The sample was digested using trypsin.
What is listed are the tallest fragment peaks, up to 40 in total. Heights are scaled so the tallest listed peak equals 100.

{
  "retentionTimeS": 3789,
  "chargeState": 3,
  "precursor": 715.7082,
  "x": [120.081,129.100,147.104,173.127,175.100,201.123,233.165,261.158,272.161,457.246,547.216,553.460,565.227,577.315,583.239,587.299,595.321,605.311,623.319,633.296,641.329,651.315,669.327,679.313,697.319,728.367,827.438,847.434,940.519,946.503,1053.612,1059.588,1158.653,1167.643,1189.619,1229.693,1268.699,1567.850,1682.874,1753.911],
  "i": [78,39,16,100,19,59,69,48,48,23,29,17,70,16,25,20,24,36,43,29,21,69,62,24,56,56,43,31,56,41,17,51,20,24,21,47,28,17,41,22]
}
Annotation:
728.367  y6
827.438  y7
940.519  y8
1053.612  y9
1167.643  y10
1268.699  y11
1567.850  y14
1682.874  y15
1753.911  y16
261.158  b2
233.165  a2
120.081  imm F
Match: FLMAN(+0.98)GELTNILVHTDVTR [likely] / FLMANGELTNILVHTDVTR at M+1 [unlikely]
Deamidation and a 13C precursor both add about 1 Da.
Measured neutral mass: 2144.103 Da